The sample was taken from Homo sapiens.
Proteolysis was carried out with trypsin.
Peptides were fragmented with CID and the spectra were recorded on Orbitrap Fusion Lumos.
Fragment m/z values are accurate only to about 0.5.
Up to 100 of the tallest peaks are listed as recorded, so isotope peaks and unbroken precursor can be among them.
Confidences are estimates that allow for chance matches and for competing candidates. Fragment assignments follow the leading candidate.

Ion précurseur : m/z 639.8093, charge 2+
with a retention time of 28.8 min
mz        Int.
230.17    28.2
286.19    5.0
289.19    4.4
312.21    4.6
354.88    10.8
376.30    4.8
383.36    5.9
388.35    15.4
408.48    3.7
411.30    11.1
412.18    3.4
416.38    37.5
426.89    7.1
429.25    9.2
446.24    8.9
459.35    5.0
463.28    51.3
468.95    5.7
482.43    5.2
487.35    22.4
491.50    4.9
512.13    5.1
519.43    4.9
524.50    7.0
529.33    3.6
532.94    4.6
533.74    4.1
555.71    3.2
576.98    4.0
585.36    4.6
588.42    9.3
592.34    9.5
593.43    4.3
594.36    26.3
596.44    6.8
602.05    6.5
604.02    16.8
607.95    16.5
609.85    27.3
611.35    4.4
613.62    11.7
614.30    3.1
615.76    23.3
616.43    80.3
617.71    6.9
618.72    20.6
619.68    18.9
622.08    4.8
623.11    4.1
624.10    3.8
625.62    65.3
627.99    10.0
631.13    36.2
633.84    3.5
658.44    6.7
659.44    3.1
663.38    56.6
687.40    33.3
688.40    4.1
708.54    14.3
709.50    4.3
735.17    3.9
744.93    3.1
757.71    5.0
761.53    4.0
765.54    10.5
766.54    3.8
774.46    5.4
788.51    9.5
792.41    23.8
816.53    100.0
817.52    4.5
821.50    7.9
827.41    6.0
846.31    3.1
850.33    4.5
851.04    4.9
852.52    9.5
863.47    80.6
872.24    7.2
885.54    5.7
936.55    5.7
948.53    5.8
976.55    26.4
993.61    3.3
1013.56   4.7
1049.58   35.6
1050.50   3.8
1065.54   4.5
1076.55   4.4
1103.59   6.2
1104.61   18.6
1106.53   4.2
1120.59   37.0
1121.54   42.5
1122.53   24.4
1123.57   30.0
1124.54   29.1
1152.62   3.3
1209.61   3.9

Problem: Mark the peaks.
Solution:
463.28: y3 +C[+57.0215]QR
592.34: y4 +E
663.38: y5 +A
792.41: y6 +E
863.47: y7 +A
416.38: b1 +[+229.1629]-W
487.35: b2 +A
616.43: b3 +E
687.40: b4 +A
816.53: b5 +E
976.55: b6 +C[+57.0215]
1104.61: b7 +Q
446.24: y3-NH3
774.46: y6-H2O
388.35: a1
459.35: a2
588.42: a3
788.51: a5
948.53: a6
1076.55: a7
631.13: parent-H2O++
593.43: y4 isotope
688.40: b4 isotope
817.52: b5 isotope

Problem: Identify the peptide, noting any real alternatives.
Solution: [+229.1629]-WAEAEC[+57.0215]QR (almost certain)

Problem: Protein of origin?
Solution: BTB/POZ domain-containing protein 1 (BTBD1, Q9H0C5), residues 247 to 254.

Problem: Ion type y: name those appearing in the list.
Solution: y3, y4, y5, y6 and y7.